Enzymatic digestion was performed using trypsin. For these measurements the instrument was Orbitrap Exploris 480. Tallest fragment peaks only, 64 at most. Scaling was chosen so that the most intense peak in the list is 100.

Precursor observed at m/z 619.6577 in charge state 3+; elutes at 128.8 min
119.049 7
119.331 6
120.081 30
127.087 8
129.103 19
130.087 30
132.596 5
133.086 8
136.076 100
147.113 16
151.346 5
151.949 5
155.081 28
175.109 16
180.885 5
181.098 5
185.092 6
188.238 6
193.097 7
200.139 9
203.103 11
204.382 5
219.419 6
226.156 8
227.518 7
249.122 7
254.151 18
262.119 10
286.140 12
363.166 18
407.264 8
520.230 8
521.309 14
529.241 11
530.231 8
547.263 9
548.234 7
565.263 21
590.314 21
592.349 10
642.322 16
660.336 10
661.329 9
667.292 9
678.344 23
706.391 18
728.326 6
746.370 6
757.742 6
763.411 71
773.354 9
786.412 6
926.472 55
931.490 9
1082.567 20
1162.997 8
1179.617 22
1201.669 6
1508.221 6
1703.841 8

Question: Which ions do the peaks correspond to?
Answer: y1 = 147.11 | y3 = 407.26 | y4 = 521.31 | y5 = 592.35 | y6 = 706.39 | y7 = 763.41 | y8 = 926.47 | y10 = 1082.57 | y11 = 1179.62 | y11++ = 590.31 | b2 = 203.10 | b5 = 565.26 | b6 = 678.34 | b9 = 931.49 | y1-H2O = 129.10 | y1-NH3 = 130.09 | b2-H2O = 185.09 | b3-H2O = 286.14 | b5-NH3 = 548.23 | b6-H2O = 660.34 | a2 = 175.11 | internal-PG-CO = 127.09 | internal-PG = 155.08 | internal-TF = 249.12 | internal-PGV = 254.15 | internal-FN = 262.12 | internal-TFN = 363.17 | imm F = 120.08 | imm Y = 136.08

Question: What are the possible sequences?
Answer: TTTFNIPGVYGNANFLK
ID confidence: very strong

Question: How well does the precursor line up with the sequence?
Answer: Theoretical m/z = 619.6562, thus error = +2.4 ppm.

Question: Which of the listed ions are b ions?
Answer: b2, b5, b6 and b9.

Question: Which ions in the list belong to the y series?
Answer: y1, y3, y4, y5, y6, y7, y8, y10 and y11.